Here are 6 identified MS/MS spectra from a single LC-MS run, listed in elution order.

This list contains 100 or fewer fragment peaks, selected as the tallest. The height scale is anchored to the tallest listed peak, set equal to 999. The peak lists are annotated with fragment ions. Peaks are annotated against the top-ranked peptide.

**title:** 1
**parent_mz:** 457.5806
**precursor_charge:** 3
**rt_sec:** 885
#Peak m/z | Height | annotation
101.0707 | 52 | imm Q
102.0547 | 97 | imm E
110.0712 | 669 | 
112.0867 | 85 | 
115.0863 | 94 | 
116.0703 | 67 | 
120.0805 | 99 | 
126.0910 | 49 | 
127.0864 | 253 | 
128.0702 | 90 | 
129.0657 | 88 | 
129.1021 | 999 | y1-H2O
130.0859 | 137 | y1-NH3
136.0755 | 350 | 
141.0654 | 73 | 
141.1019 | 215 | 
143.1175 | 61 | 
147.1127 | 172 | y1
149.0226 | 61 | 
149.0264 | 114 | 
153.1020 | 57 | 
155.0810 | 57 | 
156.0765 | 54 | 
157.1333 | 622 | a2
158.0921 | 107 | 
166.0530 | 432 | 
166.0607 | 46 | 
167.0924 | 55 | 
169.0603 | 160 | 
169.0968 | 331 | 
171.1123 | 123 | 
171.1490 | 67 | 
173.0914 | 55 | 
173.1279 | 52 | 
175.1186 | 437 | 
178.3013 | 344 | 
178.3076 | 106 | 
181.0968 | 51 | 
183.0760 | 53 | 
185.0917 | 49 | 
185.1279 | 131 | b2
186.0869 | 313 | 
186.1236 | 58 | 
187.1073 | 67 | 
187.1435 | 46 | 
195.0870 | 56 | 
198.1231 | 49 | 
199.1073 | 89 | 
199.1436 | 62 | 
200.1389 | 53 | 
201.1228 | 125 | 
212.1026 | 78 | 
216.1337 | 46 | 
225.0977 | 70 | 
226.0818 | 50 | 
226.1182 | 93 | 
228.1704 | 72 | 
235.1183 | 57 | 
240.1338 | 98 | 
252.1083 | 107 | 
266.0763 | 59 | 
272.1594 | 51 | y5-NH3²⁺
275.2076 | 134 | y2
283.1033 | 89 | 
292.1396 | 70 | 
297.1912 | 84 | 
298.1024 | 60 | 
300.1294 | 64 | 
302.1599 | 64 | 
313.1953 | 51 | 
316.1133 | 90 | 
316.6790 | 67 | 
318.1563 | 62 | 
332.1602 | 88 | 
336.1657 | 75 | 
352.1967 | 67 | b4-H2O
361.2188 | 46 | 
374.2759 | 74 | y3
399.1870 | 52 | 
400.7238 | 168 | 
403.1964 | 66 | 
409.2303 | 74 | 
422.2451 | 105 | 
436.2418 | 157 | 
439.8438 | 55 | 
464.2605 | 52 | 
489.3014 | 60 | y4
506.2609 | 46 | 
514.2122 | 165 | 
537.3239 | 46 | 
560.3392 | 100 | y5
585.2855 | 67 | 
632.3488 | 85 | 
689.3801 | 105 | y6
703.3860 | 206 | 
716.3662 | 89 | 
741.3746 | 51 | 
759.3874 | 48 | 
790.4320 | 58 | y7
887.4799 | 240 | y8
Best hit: ALGQNPTEADVKK
Match probability: 99%
Cleavages seen: 9 of 12
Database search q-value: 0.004
Order taken from the database: A1-L2, G3-N5

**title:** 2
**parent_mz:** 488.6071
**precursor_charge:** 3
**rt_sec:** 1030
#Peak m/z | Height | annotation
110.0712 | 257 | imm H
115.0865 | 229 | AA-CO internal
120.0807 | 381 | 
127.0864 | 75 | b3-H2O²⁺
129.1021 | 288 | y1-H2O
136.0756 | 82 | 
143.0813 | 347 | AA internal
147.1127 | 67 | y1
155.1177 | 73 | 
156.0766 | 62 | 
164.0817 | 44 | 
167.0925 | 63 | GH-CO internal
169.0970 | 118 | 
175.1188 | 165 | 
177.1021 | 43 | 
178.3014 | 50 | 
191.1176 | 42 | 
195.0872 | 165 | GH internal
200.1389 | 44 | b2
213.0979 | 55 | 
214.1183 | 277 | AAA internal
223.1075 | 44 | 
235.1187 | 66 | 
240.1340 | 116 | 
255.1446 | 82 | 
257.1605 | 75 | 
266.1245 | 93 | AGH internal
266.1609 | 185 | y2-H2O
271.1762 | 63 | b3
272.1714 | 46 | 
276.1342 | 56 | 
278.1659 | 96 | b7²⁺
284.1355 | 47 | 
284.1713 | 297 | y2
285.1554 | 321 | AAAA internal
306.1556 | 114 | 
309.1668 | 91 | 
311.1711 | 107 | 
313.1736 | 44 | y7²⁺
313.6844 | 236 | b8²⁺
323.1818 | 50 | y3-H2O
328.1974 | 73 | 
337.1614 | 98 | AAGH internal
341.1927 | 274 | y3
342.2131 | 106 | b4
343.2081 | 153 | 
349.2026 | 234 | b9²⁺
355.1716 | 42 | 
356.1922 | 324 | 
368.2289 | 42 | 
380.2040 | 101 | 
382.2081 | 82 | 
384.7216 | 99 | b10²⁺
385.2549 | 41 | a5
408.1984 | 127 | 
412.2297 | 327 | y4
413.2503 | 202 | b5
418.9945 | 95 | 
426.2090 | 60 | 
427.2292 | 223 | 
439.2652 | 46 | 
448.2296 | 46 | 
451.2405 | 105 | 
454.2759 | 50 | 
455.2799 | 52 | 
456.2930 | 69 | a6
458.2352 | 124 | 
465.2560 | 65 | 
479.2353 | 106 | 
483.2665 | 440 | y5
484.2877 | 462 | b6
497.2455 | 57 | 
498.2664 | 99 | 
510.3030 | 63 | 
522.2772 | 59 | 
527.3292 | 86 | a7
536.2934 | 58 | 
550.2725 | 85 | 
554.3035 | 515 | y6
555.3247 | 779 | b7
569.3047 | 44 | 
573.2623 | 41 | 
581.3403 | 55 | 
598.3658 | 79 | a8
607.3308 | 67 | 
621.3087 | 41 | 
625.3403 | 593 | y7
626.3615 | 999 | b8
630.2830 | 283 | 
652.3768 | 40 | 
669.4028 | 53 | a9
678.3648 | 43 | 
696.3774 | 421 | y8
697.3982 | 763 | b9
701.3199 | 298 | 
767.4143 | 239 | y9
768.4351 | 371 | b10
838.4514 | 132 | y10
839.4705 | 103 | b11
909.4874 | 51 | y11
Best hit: KAAAAAAAAAAAAAAGHK
Match probability: 99%
Cleavages seen: 16 of 17
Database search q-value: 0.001
Protein: 60S ribosomal protein L36 (O3P69_003911, A0AAW0UI26)
Order taken from the database: K1-A2

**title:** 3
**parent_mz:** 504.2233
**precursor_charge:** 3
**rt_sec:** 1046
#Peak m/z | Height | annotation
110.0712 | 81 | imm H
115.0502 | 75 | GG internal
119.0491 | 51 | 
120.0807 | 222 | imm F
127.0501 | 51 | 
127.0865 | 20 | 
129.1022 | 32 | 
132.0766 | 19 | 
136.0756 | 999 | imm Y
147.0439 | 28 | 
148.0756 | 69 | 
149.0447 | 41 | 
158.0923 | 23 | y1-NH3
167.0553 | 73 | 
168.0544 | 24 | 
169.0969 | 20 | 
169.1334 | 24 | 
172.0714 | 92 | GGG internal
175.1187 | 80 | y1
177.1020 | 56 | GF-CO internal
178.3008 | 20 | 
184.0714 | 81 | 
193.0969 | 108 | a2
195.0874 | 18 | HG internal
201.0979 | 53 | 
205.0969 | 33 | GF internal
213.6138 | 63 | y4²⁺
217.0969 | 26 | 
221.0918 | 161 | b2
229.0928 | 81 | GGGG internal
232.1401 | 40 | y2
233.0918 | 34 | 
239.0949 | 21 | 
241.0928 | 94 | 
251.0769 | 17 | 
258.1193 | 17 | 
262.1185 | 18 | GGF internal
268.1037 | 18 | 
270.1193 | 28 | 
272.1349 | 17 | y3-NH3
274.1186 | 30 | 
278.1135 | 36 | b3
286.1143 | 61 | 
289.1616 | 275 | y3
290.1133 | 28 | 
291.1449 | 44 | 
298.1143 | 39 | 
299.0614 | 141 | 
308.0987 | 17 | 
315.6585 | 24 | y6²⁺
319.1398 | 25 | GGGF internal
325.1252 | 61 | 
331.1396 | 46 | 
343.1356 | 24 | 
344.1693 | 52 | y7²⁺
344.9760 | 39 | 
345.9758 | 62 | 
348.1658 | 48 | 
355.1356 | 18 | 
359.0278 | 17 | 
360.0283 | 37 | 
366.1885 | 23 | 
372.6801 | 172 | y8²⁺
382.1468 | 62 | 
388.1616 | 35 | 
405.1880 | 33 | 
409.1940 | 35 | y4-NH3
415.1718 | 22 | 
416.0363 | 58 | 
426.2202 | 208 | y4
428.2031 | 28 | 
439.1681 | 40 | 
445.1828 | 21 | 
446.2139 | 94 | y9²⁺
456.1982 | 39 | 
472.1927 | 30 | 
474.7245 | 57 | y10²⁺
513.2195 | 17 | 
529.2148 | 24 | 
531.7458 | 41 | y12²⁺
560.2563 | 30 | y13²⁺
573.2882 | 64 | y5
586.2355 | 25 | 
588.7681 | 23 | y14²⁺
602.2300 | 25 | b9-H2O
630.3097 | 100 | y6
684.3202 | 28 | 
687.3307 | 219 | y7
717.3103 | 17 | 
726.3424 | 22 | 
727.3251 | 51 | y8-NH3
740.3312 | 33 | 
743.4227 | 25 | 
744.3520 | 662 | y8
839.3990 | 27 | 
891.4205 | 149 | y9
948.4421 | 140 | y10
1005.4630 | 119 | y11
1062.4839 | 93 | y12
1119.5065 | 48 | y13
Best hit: YGGGGGGGGFGGGFHGGR
Match probability: 99%
Cleavages seen: 16 of 17
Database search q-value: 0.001
Protein: Uncharacterized protein (O3P69_006056, A0AAW0U7Y3)
Order taken from the database: Y1-G2

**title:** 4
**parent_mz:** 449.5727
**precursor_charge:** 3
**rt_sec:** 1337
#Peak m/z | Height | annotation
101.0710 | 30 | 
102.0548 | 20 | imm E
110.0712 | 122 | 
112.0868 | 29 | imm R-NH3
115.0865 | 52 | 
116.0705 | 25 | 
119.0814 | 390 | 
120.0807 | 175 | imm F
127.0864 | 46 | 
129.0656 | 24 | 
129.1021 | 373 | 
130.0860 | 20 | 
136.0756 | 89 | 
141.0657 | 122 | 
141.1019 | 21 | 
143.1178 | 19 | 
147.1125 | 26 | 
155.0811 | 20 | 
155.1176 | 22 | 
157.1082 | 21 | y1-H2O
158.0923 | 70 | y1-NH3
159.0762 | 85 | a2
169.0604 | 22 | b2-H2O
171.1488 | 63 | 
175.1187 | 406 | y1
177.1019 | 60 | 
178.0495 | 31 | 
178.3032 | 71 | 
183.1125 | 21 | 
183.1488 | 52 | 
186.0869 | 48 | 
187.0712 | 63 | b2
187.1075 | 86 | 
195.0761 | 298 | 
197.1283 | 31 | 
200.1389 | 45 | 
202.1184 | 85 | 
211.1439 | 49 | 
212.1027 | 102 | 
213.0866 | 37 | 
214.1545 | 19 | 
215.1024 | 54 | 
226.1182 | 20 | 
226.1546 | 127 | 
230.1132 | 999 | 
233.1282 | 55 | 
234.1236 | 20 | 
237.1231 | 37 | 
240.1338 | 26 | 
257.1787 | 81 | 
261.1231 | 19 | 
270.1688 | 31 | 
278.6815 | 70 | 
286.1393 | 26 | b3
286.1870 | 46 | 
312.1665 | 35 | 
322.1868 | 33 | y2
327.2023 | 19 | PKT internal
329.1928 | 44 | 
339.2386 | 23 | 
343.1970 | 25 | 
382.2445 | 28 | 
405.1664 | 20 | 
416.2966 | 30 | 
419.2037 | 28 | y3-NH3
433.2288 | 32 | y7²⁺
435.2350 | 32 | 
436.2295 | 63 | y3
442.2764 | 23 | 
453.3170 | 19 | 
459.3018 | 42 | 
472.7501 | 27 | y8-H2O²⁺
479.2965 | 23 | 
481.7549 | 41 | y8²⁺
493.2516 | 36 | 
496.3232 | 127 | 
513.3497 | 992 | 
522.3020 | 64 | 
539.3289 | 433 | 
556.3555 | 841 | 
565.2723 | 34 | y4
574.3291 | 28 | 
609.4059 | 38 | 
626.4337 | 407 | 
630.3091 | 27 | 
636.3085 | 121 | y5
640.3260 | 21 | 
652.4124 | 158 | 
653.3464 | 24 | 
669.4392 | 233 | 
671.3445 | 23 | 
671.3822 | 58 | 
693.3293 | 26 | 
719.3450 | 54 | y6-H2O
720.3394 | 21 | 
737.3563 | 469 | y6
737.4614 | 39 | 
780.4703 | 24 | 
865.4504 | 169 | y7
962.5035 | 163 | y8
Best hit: ADVVPKTAENFR
Match probability: 99%
Cleavages seen: 10 of 11
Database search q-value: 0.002
Protein: Peptidyl-prolyl cis-trans isomerase (J7K1F3)
Order taken from the database: A1-D2

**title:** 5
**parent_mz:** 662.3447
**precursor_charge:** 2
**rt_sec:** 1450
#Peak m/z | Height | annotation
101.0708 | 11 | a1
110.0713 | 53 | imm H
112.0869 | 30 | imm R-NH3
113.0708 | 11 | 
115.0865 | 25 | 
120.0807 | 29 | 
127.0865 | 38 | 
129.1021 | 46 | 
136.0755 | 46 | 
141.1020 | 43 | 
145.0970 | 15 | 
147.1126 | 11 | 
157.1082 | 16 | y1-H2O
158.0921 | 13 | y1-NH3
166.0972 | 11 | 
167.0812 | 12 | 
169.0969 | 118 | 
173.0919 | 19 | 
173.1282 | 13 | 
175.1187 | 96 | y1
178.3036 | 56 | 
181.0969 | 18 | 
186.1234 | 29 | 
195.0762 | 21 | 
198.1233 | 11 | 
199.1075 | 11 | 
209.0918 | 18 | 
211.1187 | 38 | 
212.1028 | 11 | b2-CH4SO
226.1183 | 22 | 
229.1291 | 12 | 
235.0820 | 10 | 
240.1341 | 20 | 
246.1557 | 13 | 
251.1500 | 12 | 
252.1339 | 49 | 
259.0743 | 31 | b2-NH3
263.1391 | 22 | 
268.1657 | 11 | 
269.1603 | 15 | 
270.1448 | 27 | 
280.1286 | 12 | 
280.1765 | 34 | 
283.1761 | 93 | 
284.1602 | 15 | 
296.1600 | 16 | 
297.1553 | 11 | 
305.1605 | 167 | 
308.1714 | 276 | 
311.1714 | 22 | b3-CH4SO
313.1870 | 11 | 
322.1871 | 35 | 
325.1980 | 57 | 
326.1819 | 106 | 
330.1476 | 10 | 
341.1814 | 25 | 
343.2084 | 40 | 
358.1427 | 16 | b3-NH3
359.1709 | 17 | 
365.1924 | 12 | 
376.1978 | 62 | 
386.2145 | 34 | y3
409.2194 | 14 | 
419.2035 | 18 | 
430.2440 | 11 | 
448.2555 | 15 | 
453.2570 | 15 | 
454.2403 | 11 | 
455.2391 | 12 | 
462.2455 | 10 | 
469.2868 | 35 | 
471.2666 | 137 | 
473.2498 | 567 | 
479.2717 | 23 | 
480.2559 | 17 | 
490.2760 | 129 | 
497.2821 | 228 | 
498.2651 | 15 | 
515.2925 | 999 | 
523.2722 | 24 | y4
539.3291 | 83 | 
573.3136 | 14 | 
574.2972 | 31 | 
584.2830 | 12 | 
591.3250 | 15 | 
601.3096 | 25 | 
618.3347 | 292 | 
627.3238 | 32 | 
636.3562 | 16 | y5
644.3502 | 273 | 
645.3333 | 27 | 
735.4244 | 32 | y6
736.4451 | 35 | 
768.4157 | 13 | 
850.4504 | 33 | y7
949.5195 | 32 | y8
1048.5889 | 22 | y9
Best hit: QM(+15.99)VVDVLHPNR
Match probability: 90%
Cleavages seen: 8 of 10
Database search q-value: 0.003
Protein: 40S ribosomal protein S24 (O3P69_011392, A0AAW0T5H8)
Order taken from the database: Q1-M2, P9-N10

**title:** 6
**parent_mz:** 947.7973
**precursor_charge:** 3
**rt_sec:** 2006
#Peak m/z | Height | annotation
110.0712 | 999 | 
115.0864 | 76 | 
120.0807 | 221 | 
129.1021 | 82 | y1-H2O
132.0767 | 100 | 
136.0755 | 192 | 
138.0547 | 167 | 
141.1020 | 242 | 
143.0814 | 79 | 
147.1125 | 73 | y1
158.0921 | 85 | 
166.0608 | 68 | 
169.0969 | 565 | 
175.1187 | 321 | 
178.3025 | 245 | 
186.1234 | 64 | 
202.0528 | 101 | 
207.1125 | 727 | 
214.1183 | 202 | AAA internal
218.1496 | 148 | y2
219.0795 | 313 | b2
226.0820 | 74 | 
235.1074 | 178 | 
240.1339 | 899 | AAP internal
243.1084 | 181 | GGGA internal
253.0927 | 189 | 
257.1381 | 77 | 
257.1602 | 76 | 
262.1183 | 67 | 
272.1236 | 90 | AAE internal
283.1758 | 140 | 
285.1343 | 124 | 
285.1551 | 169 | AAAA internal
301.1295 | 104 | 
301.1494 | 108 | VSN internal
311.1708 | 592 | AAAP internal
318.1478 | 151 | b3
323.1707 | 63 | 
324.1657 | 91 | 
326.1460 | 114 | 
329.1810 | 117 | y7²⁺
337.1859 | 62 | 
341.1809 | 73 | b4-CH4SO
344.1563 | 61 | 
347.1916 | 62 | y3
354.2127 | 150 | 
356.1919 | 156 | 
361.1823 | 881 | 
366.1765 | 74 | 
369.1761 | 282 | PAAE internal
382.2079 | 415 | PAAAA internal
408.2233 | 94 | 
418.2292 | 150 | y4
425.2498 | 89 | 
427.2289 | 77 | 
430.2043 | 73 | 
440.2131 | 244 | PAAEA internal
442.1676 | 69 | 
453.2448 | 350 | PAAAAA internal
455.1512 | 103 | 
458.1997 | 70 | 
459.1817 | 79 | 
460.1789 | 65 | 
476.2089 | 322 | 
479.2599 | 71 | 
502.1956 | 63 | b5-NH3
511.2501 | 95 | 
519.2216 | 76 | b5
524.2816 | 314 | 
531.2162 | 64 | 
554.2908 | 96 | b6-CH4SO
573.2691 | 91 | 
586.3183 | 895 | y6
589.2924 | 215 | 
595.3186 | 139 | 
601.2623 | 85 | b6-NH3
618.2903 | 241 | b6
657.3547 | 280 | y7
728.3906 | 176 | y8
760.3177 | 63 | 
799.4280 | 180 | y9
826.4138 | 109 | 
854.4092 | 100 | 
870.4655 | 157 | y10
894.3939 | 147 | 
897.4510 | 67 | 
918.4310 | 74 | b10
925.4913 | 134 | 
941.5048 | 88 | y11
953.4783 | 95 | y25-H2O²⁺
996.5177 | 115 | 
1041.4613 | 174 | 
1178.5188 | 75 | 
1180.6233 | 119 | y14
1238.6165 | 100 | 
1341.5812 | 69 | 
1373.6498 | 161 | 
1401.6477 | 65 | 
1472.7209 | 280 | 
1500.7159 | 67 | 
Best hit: AM(+15.99)VSNVGSGVSSGGGGGAAAAPAAAAAAAPAAEAK
Match probability: 90%
Cleavages seen: 16 of 34
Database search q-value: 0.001
Protein: Large ribosomal subunit protein P1 (O3P69_014811, A0AAW0TY79)
Order taken from the database: A1-M2, S4-N5, G7-V10, S11-A21, P22-A24, P30-A31

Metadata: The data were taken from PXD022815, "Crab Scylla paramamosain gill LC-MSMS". The sample analysed here came from Scylla paramamosain. Protease used: trypsin. For these measurements the instrument was Orbitrap Fusion Lumos and fragmentation was done by HCD.